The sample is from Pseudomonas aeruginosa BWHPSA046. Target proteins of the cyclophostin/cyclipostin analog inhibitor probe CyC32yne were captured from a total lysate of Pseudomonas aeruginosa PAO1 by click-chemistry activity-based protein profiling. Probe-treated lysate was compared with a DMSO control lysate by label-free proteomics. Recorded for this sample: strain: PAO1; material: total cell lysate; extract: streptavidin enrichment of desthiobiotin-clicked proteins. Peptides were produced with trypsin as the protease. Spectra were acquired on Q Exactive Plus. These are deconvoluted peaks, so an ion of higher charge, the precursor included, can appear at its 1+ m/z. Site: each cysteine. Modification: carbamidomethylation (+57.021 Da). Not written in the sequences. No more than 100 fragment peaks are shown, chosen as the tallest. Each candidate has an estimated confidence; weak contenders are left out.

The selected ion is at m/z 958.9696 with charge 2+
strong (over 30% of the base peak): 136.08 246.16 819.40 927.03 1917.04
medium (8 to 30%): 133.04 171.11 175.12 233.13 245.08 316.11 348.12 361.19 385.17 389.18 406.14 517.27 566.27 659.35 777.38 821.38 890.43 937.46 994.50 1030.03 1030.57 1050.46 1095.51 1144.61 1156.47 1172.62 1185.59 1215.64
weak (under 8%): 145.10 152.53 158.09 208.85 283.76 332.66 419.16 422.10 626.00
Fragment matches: 175.12 (y1), 246.16 (y2), 361.19 (y3), 517.27 (y5), 659.35 (y7), 1030.57 (y10), 1144.61 (y11), 1215.64 (y12), 245.08 (b2), 316.11 (b3), 158.09 (y1-NH3)
Assignment: DEAADSLANSLK[Carbamyl]AAGVDAR - 0.85
Modified residues: carbamylation on K12 | Elemental formula: C77H129N25O32 | Calculated mass: 1915.9235 Da | Precursor error: +0.6 ppm | Share of listed intensity explained: 28% | Bond coverage: 10 of 18 | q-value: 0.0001 | From protein: Bifunctional protein HldE (hldE, Q9HUG9) | Species: Pseudomonas aeruginosa | Measured neutral mass: 1915.925 Da | Residues the ladder does not order: D1-E2, A4-L7, S10-K12, G15-V16